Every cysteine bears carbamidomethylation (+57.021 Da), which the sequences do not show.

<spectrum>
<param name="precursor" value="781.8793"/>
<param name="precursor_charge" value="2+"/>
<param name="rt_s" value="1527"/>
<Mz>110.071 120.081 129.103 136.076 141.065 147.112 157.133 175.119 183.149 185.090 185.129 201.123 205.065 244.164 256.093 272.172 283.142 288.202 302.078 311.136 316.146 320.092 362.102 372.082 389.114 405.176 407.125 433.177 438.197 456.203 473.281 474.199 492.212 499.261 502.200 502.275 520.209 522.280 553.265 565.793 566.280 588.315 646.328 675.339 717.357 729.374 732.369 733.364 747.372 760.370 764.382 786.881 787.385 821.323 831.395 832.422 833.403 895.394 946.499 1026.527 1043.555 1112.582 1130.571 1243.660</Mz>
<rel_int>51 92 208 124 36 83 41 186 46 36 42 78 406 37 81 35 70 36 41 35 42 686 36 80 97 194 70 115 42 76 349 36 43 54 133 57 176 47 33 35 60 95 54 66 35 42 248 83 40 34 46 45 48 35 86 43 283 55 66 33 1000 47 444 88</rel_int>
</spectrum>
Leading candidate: M(+15.99)GDISPLTGSN(+0.98)GQIR
Certainty: 99%
Modified residues: oxidation on M1 and deamidation on N11
Molecular formula: C63H107N19O25S
Bonds covered: 12 of 14
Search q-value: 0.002
Residues whose order the peaks leave open: M1-G2, G12-Q13
Annotation: 141.065 = b2-64, 175.119 = y1, 201.123 = int. IS, 205.065 = b2, 256.093 = b3-64, 288.202 = y2, 302.078 = b3-18, 320.092 = b3, 433.177 = b4, 473.281 = y4, 492.212 = a5, 502.200 = b5-18, 520.209 = b5, 522.280 = y10^2, 553.265 = b6-64, 565.793 = y11^2, 588.315 = y5, 675.339 = y6, 732.369 = y7, 831.395 = b8, 833.403 = y8, 946.499 = y9, 1026.527 = y10-17, 1043.555 = y10, 1112.582 = y11-18, 1130.571 = y11, 1243.660 = y12

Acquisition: The sample derives from Arabidopsis thaliana. Sample details: strain: Col-0; material: seedling nuclei; time: 15-day-old seedlings; medium: MS medium with 1% sucrose; extract: nuclear protein extract. Protease: trypsin. The measurements were made on Q Exactive Plus.